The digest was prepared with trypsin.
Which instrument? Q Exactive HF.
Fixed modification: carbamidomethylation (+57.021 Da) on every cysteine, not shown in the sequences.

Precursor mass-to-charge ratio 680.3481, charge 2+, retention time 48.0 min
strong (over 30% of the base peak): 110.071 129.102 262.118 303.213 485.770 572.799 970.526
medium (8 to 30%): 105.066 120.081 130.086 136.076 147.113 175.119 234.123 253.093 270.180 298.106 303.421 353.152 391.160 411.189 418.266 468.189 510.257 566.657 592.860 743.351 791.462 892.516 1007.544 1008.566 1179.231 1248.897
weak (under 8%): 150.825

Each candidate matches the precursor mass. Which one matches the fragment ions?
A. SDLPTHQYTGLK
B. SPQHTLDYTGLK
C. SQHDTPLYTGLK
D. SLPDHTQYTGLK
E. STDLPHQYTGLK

Choice C (SQHDTPLYTGLK). Ion matches (b and y): 2 for A, 2 for B, 8 for C, 2 for D and 2 for E.

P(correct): 99%
Ions assigned:
147.113,y1
418.266,y4
791.462,y7
892.516,y8
1007.544,y9
572.799,y10(2+)
353.152,b3
468.189,b4
129.102,y1-H2O
130.086,y1-NH3
110.071,Imm-H
136.076,Imm-Y